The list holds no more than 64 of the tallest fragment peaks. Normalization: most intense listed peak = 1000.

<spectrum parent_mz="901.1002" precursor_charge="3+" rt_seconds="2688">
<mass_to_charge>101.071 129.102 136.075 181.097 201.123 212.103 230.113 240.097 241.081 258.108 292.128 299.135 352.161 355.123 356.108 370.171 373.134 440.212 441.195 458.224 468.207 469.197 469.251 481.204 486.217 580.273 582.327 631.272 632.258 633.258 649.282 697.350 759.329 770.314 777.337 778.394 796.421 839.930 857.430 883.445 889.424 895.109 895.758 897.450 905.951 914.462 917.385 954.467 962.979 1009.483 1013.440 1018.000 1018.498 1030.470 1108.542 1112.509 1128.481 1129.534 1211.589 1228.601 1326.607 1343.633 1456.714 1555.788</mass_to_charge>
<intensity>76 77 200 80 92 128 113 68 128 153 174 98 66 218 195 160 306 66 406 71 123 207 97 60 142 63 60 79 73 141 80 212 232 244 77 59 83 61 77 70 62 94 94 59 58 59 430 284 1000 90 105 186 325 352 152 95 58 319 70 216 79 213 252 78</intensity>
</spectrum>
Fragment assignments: a1 (101.071), immonium Y (136.075), int. PN (212.103), a2 (230.113), b2-H2O (240.097), b2-NH3 (241.081), b2 (258.108), int. YQ (292.128), int. PNS (299.135), b3-H2O (355.123), b3-NH3 (356.108), int. PNSA (370.171), b3 (373.134), a4 (458.224), b4-H2O (468.207), b4-NH3 (469.197), b4 (486.217), int. PNSAVL (582.327), b5-H2O (631.272), b5-NH3 (632.258), y5 (633.258), b5 (649.282), b6-H2O (759.329), y6 (770.314), b6 (777.337), y13++ (778.394), y15++ (857.430), y7 (917.385), y17-NH3++ (954.467), y17++ (962.979), y8-NH3 (1013.440), y18-H2O++ (1018.000), y18-NH3++ (1018.498), y8 (1030.470), y19++ (1108.542), y9-NH3 (1112.509), y9 (1129.534), y10-NH3 (1211.589), y10 (1228.601), y11-NH3 (1326.607), y11 (1343.633), y12 (1456.714), y13 (1555.788)
Peptide: QEDIYQPNSAVLDVVIFHRDDNN
Estimated confidence: 0.99
Bonds covered: 15 of 22; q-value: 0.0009; From protein: Allergen Cr-PI (LOC103514781, A0A1S4EI64); Protein positions: 992-1014; Stretches of unproven order: Q1-E2, P7-N8, S9-A10, R19-N23

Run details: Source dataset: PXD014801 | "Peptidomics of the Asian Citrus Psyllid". The sample was sourced from Diaphorina citri. The workflow contained no protease digestion step. Which instrument? Orbitrap Fusion Lumos.